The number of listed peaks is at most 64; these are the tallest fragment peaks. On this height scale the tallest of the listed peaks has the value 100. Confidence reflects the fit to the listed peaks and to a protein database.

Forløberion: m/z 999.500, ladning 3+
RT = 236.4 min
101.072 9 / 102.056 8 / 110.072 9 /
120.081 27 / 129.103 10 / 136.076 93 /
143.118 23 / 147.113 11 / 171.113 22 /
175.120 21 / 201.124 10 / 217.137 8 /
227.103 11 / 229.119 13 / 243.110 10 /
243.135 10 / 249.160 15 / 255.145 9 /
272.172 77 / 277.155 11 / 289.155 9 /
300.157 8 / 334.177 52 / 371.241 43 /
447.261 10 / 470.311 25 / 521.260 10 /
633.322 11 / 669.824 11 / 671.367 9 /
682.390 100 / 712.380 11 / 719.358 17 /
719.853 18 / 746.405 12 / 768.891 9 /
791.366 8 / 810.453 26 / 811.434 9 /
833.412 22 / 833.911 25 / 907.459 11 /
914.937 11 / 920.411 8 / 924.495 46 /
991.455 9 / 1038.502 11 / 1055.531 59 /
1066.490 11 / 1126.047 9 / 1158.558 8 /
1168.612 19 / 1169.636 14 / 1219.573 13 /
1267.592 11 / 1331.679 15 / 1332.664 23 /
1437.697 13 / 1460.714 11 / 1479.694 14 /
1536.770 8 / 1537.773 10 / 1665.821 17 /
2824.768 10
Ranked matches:
  AVYLGELPHDQDVVEYIMNQPN(deam)VVPR | 0.99
Backbone bonds with an ion: 18 of 25
Taxon: Homo sapiens
Residues the ladder does not order: A1-V2, G5-E6, P8-D12, P21-N22
Annotation:
immonium Q	101.07
immonium E	102.06
immonium H	110.07
immonium Y	136.08
a2	143.12
b2	171.11
y1	175.12
int(VE-CO)	201.12
int(VE)	229.12
int(NQ)	243.11
int(EL)	243.14
int(YL-CO)	249.16
y2-NH3	255.15
y2	272.17
int(YL)	277.16
int(LGE)	300.16
b3	334.18
y3	371.24
b4	447.26
y4	470.31
b6	633.32
b12 2+	669.82
y6	682.39
b13 2+	719.36
b13 2+ iso1	719.85
b7	746.41
b14 2+	768.89
y7	810.45
b15 2+	833.41
b15 2+ iso1	833.91
y8-NH3	907.46
b16 2+	914.94
y8	924.50
y9-NH3	1038.50
y9	1055.53
y19 2+	1126.05
y10	1168.61
y11	1331.68
b13	1437.70
y12	1460.71
b14	1536.77
b14 iso1	1537.77
b15	1665.82

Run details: The biological source of the sample is Homo sapiens. Conditions of this sample: material: cells; extract: HLA class I bound peptides (immunoprecipitation); fraction: SCX fraction 2. Which fragmentation method? HCD.